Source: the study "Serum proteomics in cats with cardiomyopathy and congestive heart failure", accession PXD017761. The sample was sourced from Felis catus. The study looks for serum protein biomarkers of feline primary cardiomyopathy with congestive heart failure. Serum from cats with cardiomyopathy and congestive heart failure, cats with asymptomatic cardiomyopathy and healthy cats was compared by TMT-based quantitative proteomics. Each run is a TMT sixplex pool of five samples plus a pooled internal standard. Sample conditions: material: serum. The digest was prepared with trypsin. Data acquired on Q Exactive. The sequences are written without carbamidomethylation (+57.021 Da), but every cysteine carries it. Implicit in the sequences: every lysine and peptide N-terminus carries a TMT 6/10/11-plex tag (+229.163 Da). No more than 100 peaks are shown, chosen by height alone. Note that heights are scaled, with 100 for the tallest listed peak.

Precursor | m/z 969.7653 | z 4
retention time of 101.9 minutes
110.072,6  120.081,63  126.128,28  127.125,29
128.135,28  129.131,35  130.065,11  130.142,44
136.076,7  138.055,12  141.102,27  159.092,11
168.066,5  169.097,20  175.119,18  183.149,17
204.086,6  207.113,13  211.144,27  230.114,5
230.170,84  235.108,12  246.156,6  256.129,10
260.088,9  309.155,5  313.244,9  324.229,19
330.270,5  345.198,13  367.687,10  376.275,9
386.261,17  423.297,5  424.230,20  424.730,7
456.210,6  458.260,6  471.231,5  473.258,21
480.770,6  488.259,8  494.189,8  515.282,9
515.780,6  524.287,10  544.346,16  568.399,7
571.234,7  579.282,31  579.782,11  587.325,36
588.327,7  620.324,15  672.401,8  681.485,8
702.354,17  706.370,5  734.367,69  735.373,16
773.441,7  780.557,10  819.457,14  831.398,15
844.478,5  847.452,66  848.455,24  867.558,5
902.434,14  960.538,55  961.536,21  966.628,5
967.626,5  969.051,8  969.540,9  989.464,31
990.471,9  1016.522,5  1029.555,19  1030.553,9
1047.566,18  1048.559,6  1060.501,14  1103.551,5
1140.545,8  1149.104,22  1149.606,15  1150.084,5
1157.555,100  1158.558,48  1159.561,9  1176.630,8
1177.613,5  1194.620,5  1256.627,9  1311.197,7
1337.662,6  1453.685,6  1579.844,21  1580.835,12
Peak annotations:
* 175.119 = y1 +R
* 246.156 = y2 +A
* 488.259 = y4 +NQ
* 587.325 = y5 +V
* 702.354 = y6 +D
* 831.398 = y7 +E
* 902.434 = y8 +A
* 989.464 = y9 +S
* 1060.501 = y10 +A
* 1157.555 = y11 +P
* 579.282 = y11(2+)
* 1256.627 = y12 +V
* 1579.844 = y15 +PLL
* 345.198 = b1 +D
* 473.258 = b2 +Q
* 620.324 = b3 +F
* 734.367 = b4 +N
* 847.452 = b5 +L
* 960.538 = b6 +I
* 1047.566 = b7 +S
* 1149.104 = b16(2+)
* 471.231 = y4-NH3
* 1029.555 = b7-H2O
* 1177.613 = b8-NH3
* 706.370 = a4
* 819.457 = a5
* 141.102 = int(PA-CO)
* 169.097 = int(PA)
* 183.149 = int(PL-CO)
* 207.113 = int(SF-CO)
* 211.144 = int(PL)
* 230.114 = int(TQ)
* 235.108 = int(SF)
* 256.129 = int(PAS)
* 260.088 = int(SGD)
* 324.229 = int(PLL)
* 423.297 = int(PLLV)
* 456.210 = int(PASAE)
* 544.346 = int(WK)
* 568.399 = int(KPL)
* 571.234 = int(PASAED)
* 672.401 = int(QWK)
* 681.485 = int(KPLL)
* 120.081 = immonium F
* 159.092 = immonium W
* 230.170 = cleaved tag
* 126.128 = reporter
* 127.125 = reporter
* 128.135 = reporter
* 129.131 = reporter
* 130.142 = reporter
* 579.782 = y11(2+) 13C
* 588.327 = y5 13C
* 735.373 = b4 13C
* 848.455 = b5 13C
* 961.536 = b6 13C
* 990.471 = y9 13C
* 1030.553 = b7-H2O 13C
* 1149.606 = b16(2+) 13C
* 1158.558 = y11 13C
* 1159.561 = y11 13C2
* 1580.835 = y15 13C
Likeliest peptide: DQFNLISFSGDATQWKPLLVPASAEDVNQAR
Estimated probability: 0.99
Chemical formula: C168[13C]8H273N43[15N]2O53
Intensity explained: 83%
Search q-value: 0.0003
Species: Felis catus
Neutral mass: 3875.032 Da